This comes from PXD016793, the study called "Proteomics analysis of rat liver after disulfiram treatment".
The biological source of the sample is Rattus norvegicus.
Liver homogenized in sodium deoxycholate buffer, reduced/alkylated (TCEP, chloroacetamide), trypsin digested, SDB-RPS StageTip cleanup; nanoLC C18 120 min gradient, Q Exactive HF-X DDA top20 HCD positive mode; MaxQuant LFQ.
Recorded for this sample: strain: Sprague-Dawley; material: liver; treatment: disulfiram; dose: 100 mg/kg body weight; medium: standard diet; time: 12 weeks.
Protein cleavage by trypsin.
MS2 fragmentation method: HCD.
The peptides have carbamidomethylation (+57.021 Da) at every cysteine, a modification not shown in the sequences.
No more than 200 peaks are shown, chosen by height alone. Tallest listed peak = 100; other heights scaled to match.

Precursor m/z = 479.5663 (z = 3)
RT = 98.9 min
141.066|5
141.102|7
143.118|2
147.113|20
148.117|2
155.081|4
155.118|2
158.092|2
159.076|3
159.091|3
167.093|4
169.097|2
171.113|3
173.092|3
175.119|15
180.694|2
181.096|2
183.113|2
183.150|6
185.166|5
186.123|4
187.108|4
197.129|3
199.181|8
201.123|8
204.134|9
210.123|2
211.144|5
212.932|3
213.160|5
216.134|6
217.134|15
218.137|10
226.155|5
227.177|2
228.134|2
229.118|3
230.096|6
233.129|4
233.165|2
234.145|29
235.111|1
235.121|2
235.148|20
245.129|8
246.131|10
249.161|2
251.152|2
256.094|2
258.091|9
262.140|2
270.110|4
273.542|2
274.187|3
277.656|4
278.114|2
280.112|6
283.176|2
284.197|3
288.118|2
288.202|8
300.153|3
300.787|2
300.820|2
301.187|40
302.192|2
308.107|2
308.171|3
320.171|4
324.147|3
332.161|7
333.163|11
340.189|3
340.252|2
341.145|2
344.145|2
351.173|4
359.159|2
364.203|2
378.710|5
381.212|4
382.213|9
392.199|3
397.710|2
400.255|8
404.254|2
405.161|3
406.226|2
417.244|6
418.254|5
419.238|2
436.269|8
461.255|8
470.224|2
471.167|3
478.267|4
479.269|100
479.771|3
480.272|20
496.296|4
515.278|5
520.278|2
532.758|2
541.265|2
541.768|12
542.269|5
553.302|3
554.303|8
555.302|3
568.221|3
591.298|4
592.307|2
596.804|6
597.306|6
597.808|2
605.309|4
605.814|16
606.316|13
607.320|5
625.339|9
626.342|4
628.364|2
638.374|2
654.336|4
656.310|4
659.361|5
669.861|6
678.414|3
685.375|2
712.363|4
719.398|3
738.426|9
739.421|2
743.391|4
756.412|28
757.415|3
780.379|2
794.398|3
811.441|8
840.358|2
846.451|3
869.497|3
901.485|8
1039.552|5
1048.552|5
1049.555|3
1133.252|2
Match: MPCFYLAHELR
P(correct): 90%
Formula: C65H97N17O16S2 | Intensity explained: 10% | Backbone bonds with an ion: 8 of 10 | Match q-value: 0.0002 | Protein match: F-box only protein 4 (Fbxo4, A6KGC3) | Location: 383-393 | Protein's organism: Rattus norvegicus | Precursor neutral mass: 1435.677 Da | Order not shown by the fragments: M1-C3
Peak annotations:
mz,ion
175.119,y1+
625.339,y5+
738.426,y6+
554.303,y4+
901.485,y7+
288.202,y2+
417.244,y3+
1048.552,y8+
626.342,y5+ isotope
277.656,y4++
555.302,y4+ isotope
1049.555,y8+ isotope
158.092,y1-NH3+